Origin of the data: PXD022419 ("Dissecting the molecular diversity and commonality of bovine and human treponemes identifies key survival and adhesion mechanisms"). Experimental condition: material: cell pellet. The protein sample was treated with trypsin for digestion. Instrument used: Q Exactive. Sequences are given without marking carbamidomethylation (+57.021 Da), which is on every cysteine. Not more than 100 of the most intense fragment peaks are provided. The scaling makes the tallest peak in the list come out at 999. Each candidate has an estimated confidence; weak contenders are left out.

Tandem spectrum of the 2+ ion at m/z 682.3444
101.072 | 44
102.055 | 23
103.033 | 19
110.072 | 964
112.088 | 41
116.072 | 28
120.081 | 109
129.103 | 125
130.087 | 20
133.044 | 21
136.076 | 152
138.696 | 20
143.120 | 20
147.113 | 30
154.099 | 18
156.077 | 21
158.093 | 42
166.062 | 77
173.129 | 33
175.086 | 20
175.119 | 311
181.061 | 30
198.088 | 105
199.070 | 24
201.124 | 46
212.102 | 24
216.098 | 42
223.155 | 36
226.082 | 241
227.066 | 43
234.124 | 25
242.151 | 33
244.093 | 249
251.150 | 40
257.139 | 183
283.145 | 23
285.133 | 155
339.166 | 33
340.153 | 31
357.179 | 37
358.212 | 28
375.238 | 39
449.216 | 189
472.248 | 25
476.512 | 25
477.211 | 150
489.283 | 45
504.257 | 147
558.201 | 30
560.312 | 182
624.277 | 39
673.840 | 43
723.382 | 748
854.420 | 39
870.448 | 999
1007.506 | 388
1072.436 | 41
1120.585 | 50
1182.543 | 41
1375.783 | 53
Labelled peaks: 175.119 -> y(1), 375.238 -> y(3), 489.283 -> y(4), 560.312 -> y(5), 723.382 -> y(6), 870.448 -> y(7), 1007.506 -> y(8), 504.257 -> y(8)++, 1120.585 -> y(9), 244.093 -> b(2), 357.179 -> b(3), 158.093 -> y(1)-NH3, 358.212 -> y(3)-NH3, 472.248 -> y(4)-NH3, 226.082 -> b(2)-H2O, 227.066 -> b(2)-NH3, 339.166 -> b(3)-H2O, 340.153 -> b(3)-NH3, 477.211 -> b(4)-NH3, 624.277 -> b(5)-NH3, 101.072 -> a(1), 216.098 -> a(2), 673.840 -> p-NH3++, 173.129 -> internal SL-CO, 201.124 -> internal SL, 223.155 -> internal IH-CO, 251.150 -> internal IH, 257.139 -> internal HF-CO, 285.133 -> internal HF, 110.072 -> imm H, 112.088 -> imm R-NH3, 120.081 -> imm F, 136.076 -> imm Y
Peptide: QDIHFYANSLR - 0.99
Monoisotopic mass: 1362.6680 Da | Mass error: +4.5 ppm | Matched intensity: 84% | Bonds covered: 8 of 10 | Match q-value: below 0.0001 | Precursor neutral mass: 1362.674 Da